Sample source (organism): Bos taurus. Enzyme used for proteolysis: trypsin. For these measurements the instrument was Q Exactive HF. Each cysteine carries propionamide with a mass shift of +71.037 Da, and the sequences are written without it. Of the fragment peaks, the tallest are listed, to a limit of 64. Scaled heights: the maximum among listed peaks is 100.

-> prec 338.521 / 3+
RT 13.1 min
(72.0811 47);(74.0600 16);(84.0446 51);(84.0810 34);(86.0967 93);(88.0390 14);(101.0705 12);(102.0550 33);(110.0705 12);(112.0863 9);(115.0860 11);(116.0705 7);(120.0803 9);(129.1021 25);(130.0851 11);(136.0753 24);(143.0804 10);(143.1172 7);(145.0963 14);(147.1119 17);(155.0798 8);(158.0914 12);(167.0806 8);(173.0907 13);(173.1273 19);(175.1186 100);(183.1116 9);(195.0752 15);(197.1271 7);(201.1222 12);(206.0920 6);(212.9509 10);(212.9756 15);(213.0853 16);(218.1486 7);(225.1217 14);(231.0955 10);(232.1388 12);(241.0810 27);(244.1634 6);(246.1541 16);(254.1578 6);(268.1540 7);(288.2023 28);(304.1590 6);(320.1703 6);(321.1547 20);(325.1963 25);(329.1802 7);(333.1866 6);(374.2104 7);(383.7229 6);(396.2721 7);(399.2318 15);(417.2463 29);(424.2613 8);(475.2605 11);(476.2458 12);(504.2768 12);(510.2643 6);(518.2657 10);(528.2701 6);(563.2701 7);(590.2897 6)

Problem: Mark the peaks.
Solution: y1 +R (175.1186); y2 +A (246.1541); y3 +Q (374.2104); y4 +T (475.2605); y5 +D (590.2897); b2 +RP (254.1578); b3 +A (325.1963); b4 +V (424.2613); y1-17 (158.0914); a4 (396.2721); V immonium (72.0811); T immonium (74.0600); Q-17 immonium (84.0446); D immonium (88.0390); Q immonium (101.0705); R-17 immonium (112.0863)

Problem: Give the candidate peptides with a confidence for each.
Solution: RPAVDTQAR, high, 99%

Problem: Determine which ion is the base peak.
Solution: The peak at m/z 175.1186 comes from y1, that is, the last residue (R), charge 1+.

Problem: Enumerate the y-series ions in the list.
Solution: y1, y2, y3, y4 and y5.

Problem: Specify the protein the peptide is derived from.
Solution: Stomatin (STOM, A0AAA9RSI1), residues 5 to 13.

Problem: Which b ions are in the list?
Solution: b2, b3 and b4.